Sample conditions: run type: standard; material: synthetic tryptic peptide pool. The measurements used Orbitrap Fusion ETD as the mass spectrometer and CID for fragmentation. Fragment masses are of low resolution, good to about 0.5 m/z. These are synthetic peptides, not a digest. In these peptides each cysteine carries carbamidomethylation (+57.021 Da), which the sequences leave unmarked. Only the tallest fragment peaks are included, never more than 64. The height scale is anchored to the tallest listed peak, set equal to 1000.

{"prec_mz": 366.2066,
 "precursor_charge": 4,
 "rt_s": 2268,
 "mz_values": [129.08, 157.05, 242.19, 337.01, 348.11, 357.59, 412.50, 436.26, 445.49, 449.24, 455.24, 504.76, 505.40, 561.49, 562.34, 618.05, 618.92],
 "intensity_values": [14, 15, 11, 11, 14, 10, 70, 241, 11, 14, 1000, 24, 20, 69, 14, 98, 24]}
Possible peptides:
#1 VGALLHFGNMKFK: very strong, 99%
Mods: none | Chemical formula: C69H108N18O15S | Calculated monoisotopic mass: 1460.7962 Da | Backbone bonds with an ion: 3 of 12 | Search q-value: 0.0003 | Neutral mass: 1460.797 Da | Peptide ends: one end was not made by the enzyme | Order not fixed by the main ion series: V1-A3, H6-K13
Fragment matches: b9²⁺ or y12³⁺ = 455.24, y10²⁺ = 618.05, y10³⁺ = 412.50, y9²⁺ = 561.49, y8²⁺ = 504.76